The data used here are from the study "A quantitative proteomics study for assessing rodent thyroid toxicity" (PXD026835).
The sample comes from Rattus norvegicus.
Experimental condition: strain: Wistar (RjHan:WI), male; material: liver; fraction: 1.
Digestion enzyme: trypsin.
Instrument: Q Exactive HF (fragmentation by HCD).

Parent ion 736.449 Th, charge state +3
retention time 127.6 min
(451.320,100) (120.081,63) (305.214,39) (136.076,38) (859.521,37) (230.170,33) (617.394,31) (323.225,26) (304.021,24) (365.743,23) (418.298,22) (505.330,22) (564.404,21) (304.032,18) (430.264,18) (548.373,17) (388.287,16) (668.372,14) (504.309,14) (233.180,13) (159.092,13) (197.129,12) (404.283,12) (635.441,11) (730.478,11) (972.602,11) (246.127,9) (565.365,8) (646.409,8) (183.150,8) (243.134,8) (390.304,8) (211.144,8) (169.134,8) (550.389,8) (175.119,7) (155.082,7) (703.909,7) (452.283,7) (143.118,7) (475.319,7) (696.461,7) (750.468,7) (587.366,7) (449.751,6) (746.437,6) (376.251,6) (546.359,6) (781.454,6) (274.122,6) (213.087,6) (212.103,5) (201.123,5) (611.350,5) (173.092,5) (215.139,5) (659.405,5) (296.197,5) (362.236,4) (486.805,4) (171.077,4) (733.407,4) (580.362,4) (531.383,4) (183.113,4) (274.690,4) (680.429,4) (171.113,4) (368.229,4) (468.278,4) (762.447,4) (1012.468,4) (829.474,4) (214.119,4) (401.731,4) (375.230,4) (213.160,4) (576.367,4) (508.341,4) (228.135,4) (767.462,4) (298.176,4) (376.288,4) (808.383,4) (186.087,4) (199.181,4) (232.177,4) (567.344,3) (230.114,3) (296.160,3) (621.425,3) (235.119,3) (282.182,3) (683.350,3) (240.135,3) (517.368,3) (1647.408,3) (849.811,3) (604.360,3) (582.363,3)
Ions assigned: 451.320 [y1] | 564.404 [y2] | 635.441 [y3] | 750.468 [y4] | 376.251 [b1] | 504.309 [b2] | 617.394 [b3] | 730.478 [b4] | 859.521 [b5] | 972.602 [b6] | 305.214 [tag ion]
Possible sequences:
1. [+304.2071]-AQIIELLC[+57.0215]IVDALK[+304.2071] (prob. 0.99)
Modifications: a TMTpro tag on the N-terminus, carbamidomethylation on C8 and a TMTpro tag on K14; Molecular formula: C88[13C]14H177N19[15N]4O27S; Theoretical neutral mass: 2206.3256 Da; Bond coverage: 10 of 13; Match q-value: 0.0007; Source protein: CD2-associated protein (Cd2ap, F1LRS8); Location: 586-599; Species: Rattus norvegicus; Order not shown by the fragments: L7-V10